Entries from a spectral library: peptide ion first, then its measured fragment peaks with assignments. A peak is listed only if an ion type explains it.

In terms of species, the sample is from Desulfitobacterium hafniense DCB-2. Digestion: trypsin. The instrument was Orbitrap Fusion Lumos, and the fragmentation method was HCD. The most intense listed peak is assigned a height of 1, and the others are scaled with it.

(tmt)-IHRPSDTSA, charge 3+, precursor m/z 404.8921
<pre>
110.072 ; intensité 0.185 Imm-H,
112.088 ; intensité 0.048 Imm-R-NH3,
157.098 ; intensité 0.034 PS-CO internal,
159.077 ; intensité 0.048 y2-H2O,
177.088 ; intensité 0.166 y2,
185.093 ; intensité 0.042 PS internal,
230.171 ; intensité 0.324 whole tag,
282.110 ; intensité 0.046 PSD-H2O internal,
294.169 ; intensité 0.031 HR internal,
300.121 ; intensité 0.089 PSD internal,
310.199 ; intensité 0.144 b3-NH3++,
315.261 ; intensité 0.110 a1,
318.713 ; intensité 0.155 b3++,
343.256 ; intensité 0.181 b1,
401.750 ; intensité 0.044 b5-H2O++,
402.243 ; intensité 0.042 b5-NH3++,
410.756 ; intensité 0.080 b5++,
459.757 ; intensité 0.096 b6-NH3++,
468.269 ; intensité 1.000 b6++,
480.316 ; intensité 0.097 b2,
509.789 ; intensité 0.144 b7-H2O++,
518.795 ; intensité 0.036 b7++,
619.391 ; intensité 0.221 b3-NH3
</pre>
P(correct): 0.99

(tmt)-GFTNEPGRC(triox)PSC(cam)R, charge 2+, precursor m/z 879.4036
<pre>
175.120 ; intensité 0.221 y1,
230.171 ; intensité 0.086 whole tag,
248.071 ; intensité 0.024 SC(cam) internal,
259.198 ; intensité 0.024 a1,
287.193 ; intensité 0.074 b1,
311.184 ; intensité 0.048 PGR internal,
318.124 ; intensité 0.056 y2-NH3,
335.151 ; intensité 0.111 y2,
406.268 ; intensité 0.097 a2,
422.184 ; intensité 0.127 y3,
434.262 ; intensité 0.092 b2,
462.179 ; intensité 0.048 PGRC(triox) internal,
501.227 ; intensité 0.068 y4-H2O,
502.210 ; intensité 0.076 y4-NH3,
517.300 ; intensité 0.029 b3-H2O,
519.237 ; intensité 1.000 y4,
535.310 ; intensité 0.078 b3,
544.791 ; intensité 0.077 b8++,
621.359 ; intensité 0.042 a4,
649.353 ; intensité 0.195 b4,
670.233 ; intensité 0.032 y5,
750.402 ; intensité 0.207 a5,
778.397 ; intensité 0.375 b5,
870.402 ; intensité 0.033 p-H2O++,
875.450 ; intensité 0.040 b6,
932.472 ; intensité 0.041 b7,
963.380 ; intensité 0.150 y8-NH3,
980.407 ; intensité 0.232 y8,
1060.580 ; intensité 0.035 a8,
1070.559 ; intensité 0.024 b8-H2O,
1071.549 ; intensité 0.093 b8-NH3,
1088.575 ; intensité 0.056 b8,
1091.450 ; intensité 0.023 y9-H2O,
1109.461 ; intensité 0.022 y9,
1223.500 ; intensité 0.028 y10
</pre>
P(correct): 0.90

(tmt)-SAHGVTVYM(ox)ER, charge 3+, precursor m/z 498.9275
<pre>
110.072 ; intensité 0.635 Imm-H,
136.077 ; intensité 0.109 Imm-Y,
158.093 ; intensité 0.055 y1-NH3,
173.129 ; intensité 0.160 VT-CO internal,
175.120 ; intensité 0.304 y1,
201.125 ; intensité 0.059 VT internal,
230.172 ; intensité 0.421 whole tag,
263.155 ; intensité 1.000 b3++,
286.153 ; intensité 0.060 y2-H2O,
287.137 ; intensité 0.045 y2-NH3,
291.666 ; intensité 0.830 b4++,
304.163 ; intensité 0.055 y2,
317.204 ; intensité 0.185 b1,
341.200 ; intensité 0.073 b5++,
360.247 ; intensité 0.198 a2,
370.231 ; intensité 0.038 b2-H2O,
382.719 ; intensité 0.261 b6-H2O++,
387.201 ; intensité 0.080 y3-CH4SO,
388.242 ; intensité 0.885 b2,
391.724 ; intensité 0.043 b6++,
451.200 ; intensité 0.036 y3,
497.307 ; intensité 0.101 a3,
525.302 ; intensité 0.131 b3,
550.265 ; intensité 0.326 y4-CH4SO,
582.323 ; intensité 0.273 b4,
614.264 ; intensité 0.151 y4,
649.334 ; intensité 0.222 y5-CH4SO,
653.397 ; intensité 0.038 a5,
681.391 ; intensité 0.038 b5,
713.332 ; intensité 0.059 y5,
750.382 ; intensité 0.583 y6-CH4SO,
814.380 ; intensité 0.127 y6,
849.451 ; intensité 0.081 y7-CH4SO,
906.472 ; intensité 0.164 y8-CH4SO
</pre>
P(correct): 0.99